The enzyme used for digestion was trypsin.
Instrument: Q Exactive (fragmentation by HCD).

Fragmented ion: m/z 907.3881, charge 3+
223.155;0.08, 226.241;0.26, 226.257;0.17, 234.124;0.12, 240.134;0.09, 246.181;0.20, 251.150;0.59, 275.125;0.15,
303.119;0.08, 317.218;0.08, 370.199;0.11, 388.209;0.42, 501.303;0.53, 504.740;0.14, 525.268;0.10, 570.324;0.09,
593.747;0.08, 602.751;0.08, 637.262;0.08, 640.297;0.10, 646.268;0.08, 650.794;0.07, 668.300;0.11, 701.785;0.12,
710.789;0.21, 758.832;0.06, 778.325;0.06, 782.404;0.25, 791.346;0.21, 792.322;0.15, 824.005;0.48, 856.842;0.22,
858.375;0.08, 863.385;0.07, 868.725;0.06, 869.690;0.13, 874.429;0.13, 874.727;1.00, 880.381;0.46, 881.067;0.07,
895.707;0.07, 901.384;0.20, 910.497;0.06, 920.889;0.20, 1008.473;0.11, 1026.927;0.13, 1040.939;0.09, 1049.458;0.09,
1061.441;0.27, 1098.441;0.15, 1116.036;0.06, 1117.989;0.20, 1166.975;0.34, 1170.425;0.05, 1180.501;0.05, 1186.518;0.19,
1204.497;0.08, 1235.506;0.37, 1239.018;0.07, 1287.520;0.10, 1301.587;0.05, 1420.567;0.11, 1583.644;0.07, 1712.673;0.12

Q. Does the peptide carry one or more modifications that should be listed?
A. Yes, this peptide has phosphorylation on S19.

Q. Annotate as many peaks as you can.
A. 223.155 -> a2, 246.181 -> y2, 251.150 -> b2, 275.125 -> int(HH), 317.218 -> y3, 370.199 -> b3-H2O, 388.209 -> b3, 501.303 -> y5, 504.740 -> y9^2, 525.268 -> b4, 570.324 -> y6-H3PO4, 593.747 -> b11-H2O^2, 602.751 -> b11^2, 637.262 -> b12-H2O^2, 640.297 -> b5, 646.268 -> b12^2, 650.794 -> y11^2, 668.300 -> y6, 701.785 -> b13-H2O^2, 710.789 -> b13^2, 758.832 -> y13^2, 778.325 -> y21^3, 782.404 -> y8-H3PO4, 792.322 -> b14^2, 824.005 -> y22^3, 856.842 -> b15^2, 869.690 -> y23^3, 874.727 -> precursor-H3PO4^3, 880.381 -> y8, 901.384 -> b8, 910.497 -> y9-H3PO4, 920.889 -> b16^2, 1008.473 -> y9, 1026.927 -> b18^2, 1040.939 -> y19^2, 1049.458 -> y20-H3PO4^2, 1061.441 -> b19-H3PO4^2, 1098.441 -> y20^2, 1117.989 -> y21-H3PO4^2, 1166.975 -> y21^2, 1186.518 -> y22-H3PO4^2, 1204.497 -> b11, 1235.506 -> y22^2, 1287.520 -> b23^2, 1420.567 -> b13, 1583.644 -> b14, 1712.673 -> b15

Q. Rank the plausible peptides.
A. IHHHDSSSSSESEYEKPDS(ph)PSAVK
Posterior probability: 99%